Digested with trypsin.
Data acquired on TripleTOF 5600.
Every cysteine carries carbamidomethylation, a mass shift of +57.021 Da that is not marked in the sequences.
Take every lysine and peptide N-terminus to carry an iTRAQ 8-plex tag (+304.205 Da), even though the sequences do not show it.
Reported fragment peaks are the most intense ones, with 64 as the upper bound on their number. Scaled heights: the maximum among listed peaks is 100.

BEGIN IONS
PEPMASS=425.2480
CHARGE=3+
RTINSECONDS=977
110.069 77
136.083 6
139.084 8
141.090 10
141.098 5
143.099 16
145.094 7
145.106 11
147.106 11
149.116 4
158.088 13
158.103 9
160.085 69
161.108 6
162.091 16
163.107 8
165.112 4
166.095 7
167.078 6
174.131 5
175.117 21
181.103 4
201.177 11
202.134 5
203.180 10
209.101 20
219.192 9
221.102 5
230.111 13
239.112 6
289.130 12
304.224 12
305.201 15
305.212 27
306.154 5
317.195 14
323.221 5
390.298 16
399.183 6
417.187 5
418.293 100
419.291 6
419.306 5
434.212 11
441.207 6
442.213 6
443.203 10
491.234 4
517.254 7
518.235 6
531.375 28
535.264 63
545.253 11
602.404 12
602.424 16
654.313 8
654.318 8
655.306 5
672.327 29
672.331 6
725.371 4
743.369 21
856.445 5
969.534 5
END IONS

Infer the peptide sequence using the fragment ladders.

The precursor ion at m/z 425.2480 carries charge 3+, so its neutral mass is 1272.722 Da.

y-ion ladder, read starting at the C-terminus, from H2O plus a proton (19.018):
y1 175.117: +156.099 = R
y2 306.154: +131.037 = M
y3 434.212: +128.058 = Q
y4 535.264: +101.052 = T
y5 672.327: +137.063 = H
y6 743.369: +71.042 = A
y7 856.445: +113.076 = L/I
MH+ minus the last y ion: 417.28 = L/I with the terminal +304.21

For the b series, read from the N-terminus and start from a proton (1.007):
b1 418.293: +417.286 = L/I with the terminal +304.21
b2 531.375: +113.082 = L/I
b3 602.424: +71.049 = A

IIAHTQMR, calculated mass 1272.728 Da, is the peptide that was matched. These steps cannot tell L from I.

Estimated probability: 0.99
Fragment ions: 110.069 (Imm-H), 158.088 (y_1-NH3), 175.117 (y_1), 209.101 (y_3-NH3++), 221.102 (int(HT-H2O)), 230.111 (int(TQ)), 239.112 (int(HT)), 289.130 (y_2-NH3), 305.212 (whole tag), 306.154 (y_2), 390.298 (a_1), 417.187 (y_3-NH3), 418.293 (b_1), 434.212 (y_3), 517.254 (y_4-H2O), 518.235 (y_4-NH3), 531.375 (b_2), 535.264 (y_4), 602.424 (b_3), 654.313 (y_5-H2O), 655.306 (y_5-NH3), 672.327 (y_5), 743.369 (y_6), 856.445 (y_7)